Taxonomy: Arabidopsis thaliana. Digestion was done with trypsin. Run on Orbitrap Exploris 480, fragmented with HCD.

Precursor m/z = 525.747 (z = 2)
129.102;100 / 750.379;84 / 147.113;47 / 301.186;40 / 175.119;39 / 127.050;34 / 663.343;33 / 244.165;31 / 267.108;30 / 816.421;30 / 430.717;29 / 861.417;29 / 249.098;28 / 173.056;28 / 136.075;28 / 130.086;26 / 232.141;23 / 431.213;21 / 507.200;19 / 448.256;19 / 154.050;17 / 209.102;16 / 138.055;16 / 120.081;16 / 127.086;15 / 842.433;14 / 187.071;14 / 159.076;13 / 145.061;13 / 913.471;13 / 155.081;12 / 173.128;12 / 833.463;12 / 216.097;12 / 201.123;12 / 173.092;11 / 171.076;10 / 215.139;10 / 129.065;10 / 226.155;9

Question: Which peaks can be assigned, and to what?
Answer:
y1: 147.113
y2: 244.165
y3: 301.186
y4: 448.256
y6: 663.343
y7: 750.379
b2: 173.056
y1-H2O: 129.102
y1-NH3: 130.086
y2-H2O: 226.155
y8-NH3: 861.417
y8-H2O^2: 430.717
y8-NH3^2: 431.213
a2: 145.061
internal-GP-CO: 127.086
internal-GP: 155.081
internal-QS: 216.097
Imm-F: 120.081

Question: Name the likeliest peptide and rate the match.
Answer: {"GDQSSQFGPK": "very high"}